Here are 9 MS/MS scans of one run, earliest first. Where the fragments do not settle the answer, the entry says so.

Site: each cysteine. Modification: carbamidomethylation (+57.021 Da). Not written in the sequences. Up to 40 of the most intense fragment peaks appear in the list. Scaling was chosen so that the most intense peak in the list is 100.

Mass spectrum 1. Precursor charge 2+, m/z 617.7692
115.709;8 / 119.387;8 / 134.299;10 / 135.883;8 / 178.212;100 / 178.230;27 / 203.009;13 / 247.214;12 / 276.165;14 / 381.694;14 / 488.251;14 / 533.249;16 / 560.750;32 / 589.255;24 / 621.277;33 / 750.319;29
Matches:
* [Gln->pyro-Glu]-QMK[GG]ECNATR (confidence 90%)
Formula: C47H79N17O18S2 | Theoretical neutral mass: 1233.5230 Da | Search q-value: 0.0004 | Neutral mass: 1233.524 Da | Order not shown by the fragments: Q1-K3, C5-A7, T8-R9
Annotated peaks: 276.17 = y2, 621.28 = y5, 750.32 = y6

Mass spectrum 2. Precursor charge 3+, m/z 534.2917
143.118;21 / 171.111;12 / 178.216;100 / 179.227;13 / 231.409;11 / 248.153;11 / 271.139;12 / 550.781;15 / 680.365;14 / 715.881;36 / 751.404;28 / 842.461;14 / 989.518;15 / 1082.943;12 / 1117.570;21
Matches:
* VAAK[GG]WYNEHLKK (confidence 80%)
* VAAKWYNEHLK[GG]K (confidence 5%)
Neutral mass: 1599.853 Da
Annotated peaks under the best match: 1117.57 = y8, 680.37 = y9²⁺, 715.88 = y10²⁺, 751.40 = y11²⁺, 171.11 = b2, 550.78 = y8-NH3²⁺, 143.12 = a2

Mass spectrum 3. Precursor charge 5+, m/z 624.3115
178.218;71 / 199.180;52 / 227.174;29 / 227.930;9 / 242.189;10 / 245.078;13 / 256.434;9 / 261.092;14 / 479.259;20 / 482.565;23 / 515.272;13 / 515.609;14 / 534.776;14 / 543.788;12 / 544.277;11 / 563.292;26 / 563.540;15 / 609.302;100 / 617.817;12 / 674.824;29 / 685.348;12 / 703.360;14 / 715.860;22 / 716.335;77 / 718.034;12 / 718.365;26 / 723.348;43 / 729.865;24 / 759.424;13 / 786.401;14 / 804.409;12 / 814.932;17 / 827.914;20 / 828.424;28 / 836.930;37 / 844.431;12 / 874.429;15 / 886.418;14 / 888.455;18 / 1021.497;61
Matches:
* DK[GG]TLKICANHYITPMMELKPNAGSDR (confidence 60%)
* DKTLK[GG]ICANHYITPMMELKPNAGSDR (confidence 25%)
Neutral mass: 3116.521 Da
Annotated peaks under the best match: 716.34 = y7, 844.43 = y8, 479.26 = y9²⁺, 543.79 = y10²⁺, 609.30 = y11²⁺, 674.82 = y12²⁺, 723.35 = y13²⁺, 482.57 = y13³⁺, 729.87 = b11²⁺, 786.40 = b12²⁺, 836.93 = b13²⁺, 534.78 = y10-H2O²⁺, 827.91 = b13-H2O²⁺, 828.42 = b13-NH3²⁺, 242.19 = int(LK), 261.09 = int(ME)

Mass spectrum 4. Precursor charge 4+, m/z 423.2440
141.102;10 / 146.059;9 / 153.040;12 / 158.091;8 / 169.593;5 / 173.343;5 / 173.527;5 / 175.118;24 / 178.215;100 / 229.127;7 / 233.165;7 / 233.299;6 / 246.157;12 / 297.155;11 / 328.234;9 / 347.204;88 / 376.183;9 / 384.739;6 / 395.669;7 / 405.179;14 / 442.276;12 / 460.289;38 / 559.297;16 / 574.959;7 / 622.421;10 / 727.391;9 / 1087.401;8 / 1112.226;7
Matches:
* K[GG]IEEIKDFLLTAR (confidence 65%)
* KIEEIK[GG]DFLLTAR (confidence 30%)
Neutral mass: 1688.947 Da
Annotated peaks under the best match: 175.12 = y1, 246.16 = y2, 347.20 = y3, 460.29 = y4, 727.39 = b5, 559.30 = b8²⁺, 158.09 = y1-NH3, 229.13 = y2-NH3, 442.28 = y4-H2O, 328.23 = a2

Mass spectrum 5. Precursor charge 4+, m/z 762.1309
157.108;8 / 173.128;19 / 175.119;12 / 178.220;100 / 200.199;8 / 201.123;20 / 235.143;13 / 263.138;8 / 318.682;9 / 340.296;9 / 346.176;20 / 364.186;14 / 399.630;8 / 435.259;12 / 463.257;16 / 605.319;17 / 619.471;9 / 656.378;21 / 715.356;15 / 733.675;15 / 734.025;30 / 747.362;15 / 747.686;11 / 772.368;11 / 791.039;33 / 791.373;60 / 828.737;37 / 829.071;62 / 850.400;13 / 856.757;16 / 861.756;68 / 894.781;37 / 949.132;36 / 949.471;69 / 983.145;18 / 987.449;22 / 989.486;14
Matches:
* VTYVVIGDGRDEEIAAK[GG]QHNMPFWR (confidence 90%)
Formula: C135H205N39O40S | Theoretical neutral mass: 3044.4927 Da | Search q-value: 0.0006 | Neutral mass: 3044.494 Da | Order not shown by the fragments: V1-T2, G7-Q18, N20-M21, P22-W24
Annotated peaks: 175.12 = y1, 605.32 = y4, 850.40 = y6, 987.45 = y7, 791.04 = y19³⁺, 828.74 = y20³⁺, 861.76 = y21³⁺, 894.78 = y22³⁺, 949.13 = y23³⁺, 201.12 = b2, 364.19 = b3, 463.26 = b4, 157.11 = y1-H2O, 346.18 = b3-H2O, 173.13 = a2, 435.26 = a4, 235.14 = int(YV-CO), 263.14 = int(YV), 791.37 = y19³⁺ isotope, 829.07 = y20³⁺ isotope, 949.47 = y23³⁺ isotope

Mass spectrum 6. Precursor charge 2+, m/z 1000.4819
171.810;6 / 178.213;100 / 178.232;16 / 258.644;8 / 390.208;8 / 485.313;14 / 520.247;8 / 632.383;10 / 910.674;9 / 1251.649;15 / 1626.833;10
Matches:
* EMNPNYTEFK[GG]FPQIK (confidence 60%)
Neutral mass: 1998.949 Da
Annotated peaks: 485.31 = y4, 632.38 = y5, 1251.65 = y9

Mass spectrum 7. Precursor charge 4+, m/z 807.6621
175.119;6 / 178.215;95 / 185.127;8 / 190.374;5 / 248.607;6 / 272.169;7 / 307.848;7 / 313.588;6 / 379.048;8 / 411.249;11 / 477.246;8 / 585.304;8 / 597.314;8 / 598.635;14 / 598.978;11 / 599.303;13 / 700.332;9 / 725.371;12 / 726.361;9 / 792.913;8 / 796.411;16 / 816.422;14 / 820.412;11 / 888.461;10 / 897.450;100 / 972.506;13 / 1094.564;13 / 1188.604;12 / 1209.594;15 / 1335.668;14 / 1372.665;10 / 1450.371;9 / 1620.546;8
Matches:
* SK[GG]FPELPFGAFVPGGPLYDGLQAGAADHVR (confidence 90%)
Formula: C149H219N39O42 | Theoretical neutral mass: 3226.6200 Da | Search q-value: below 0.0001 | Neutral mass: 3226.619 Da | Order not shown by the fragments: S1-F3, P4-L6, P7-A10, P13-G14, G15-L17, G20-Q22, G24-A25, A26-D27, H28-V29
Annotated peaks: 175.12 = y1, 411.25 = y3, 597.31 = y5, 725.37 = y7, 796.41 = y8, 1094.56 = y11, 1209.59 = y12, 1372.67 = y13, 820.41 = y16²⁺, 897.45 = y18²⁺, 598.64 = y18³⁺, 477.25 = b3, 816.42 = b6, 1188.60 = b10, 1335.67 = b11, 888.46 = y18-H2O²⁺, 585.30 = int(PGGPLY)

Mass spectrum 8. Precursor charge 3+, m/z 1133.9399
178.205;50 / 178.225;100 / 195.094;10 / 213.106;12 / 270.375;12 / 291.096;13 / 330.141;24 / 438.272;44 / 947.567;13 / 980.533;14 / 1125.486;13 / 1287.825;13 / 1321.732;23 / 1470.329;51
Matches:
* SNQMPSLGALYSAEHGLLLEK[GG]VGPELLPPPK (confidence 60%)
Neutral mass: 3398.798 Da
Annotated peaks: 438.27 = y4, 947.57 = y9, 1321.73 = y24²⁺, 1470.33 = y27²⁺, 330.14 = b3

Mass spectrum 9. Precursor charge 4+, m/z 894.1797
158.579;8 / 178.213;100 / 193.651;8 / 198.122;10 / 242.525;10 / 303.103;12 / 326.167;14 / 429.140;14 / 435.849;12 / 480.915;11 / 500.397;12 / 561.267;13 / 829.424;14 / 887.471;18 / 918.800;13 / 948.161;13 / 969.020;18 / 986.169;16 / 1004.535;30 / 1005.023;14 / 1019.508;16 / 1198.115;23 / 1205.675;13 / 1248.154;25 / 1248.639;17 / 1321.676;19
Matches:
* [Acetyl]-MEGCVSNLM[Oxidation]VCNLAYSGKLEELK[GG]ESILADK (confidence 20%)
* [Acetyl]-MEGCVSNLM[Oxidation]VCNLAYSGKLEELKESILADK[GG] (confidence 20%)
* [Acetyl]-MEGCVSNLM[Oxidation]VCNLAYSGK[GG]LEELKESILADK (confidence 15%)
Neutral mass: 3572.690 Da
Annotated peaks under the best match: 887.47 = y15²⁺, 969.02 = y16²⁺, 1004.54 = y17²⁺, 1198.12 = y20²⁺, 918.80 = y23³⁺, 303.10 = b2, 158.58 = y3-NH3²⁺

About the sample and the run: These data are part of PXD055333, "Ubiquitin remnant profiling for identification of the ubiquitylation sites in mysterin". Sample from Homo sapiens. Sample details: strain: HEK293T; material: cells; genotype: mysterin RING finger mutant (H4014N) overexpression; extract: K-ε-GG ubiquitin remnant peptide enrichment. The peptides come from proteins digested with trypsin. Acquisition details: instrument Orbitrap Fusion Lumos, fragmentation HCD.